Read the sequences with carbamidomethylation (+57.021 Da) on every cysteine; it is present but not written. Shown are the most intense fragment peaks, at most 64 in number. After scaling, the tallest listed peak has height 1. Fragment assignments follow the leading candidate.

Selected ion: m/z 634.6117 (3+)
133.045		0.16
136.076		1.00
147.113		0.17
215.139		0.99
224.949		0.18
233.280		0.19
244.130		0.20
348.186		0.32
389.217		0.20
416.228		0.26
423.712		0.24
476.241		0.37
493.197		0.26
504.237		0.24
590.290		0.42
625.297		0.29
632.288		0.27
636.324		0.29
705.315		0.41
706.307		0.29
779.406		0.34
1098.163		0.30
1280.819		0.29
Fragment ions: 133.045 imm C(cam), 136.076 imm Y, 147.113 y1, 348.186 y3, 476.241 y5, 590.290 y6, 632.288 b5, 705.315 y7
Matches:
1. IYHAM(ox)LECYDNGANSK	fairly high, 90%
Modified residues: oxidation on M5; Calculated mass: 1900.8084 Da; Error: +2.6 ppm; Matched intensity: 41%; Backbone bonds with an ion: 6 of 15; Measured neutral mass: 1900.813 Da

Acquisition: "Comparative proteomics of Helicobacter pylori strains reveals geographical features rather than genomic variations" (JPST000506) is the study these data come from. The sample: organism: Helicobacter pylori. The digestion used trypsin.